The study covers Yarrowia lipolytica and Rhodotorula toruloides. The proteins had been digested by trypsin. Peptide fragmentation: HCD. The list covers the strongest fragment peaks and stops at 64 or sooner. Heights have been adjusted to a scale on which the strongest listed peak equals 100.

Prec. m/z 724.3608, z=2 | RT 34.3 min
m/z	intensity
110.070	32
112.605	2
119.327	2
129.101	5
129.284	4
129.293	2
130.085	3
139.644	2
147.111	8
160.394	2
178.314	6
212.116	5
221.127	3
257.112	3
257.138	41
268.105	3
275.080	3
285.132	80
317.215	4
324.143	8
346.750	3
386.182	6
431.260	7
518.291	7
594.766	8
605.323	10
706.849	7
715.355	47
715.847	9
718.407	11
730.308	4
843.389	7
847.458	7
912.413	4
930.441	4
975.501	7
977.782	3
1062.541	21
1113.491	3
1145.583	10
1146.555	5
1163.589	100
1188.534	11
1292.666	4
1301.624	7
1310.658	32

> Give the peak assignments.
147.111 → y1
317.215 → y3
431.260 → y4
518.291 → y5
605.323 → y6
718.407 → y7
847.458 → y8
975.501 → y9
1062.541 → y10
1163.589 → y11
1310.658 → y12
285.132 → b2
386.182 → b3
730.308 → b6
843.389 → b7
930.441 → b8
1188.534 → b11
594.766 → b11++
1301.624 → b12
129.101 → y1-H2O
130.085 → y1-NH3
1145.583 → y11-H2O
1146.555 → y11-NH3
1292.666 → y12-H2O
912.413 → b8-H2O
1113.491 → b10-H2O
257.138 → a2
715.355 → precursor-H2O++
715.847 → precursor-NH3++
110.070 → immonium H

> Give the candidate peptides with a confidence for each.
{"HFTSQELSSNGLK": "secure"}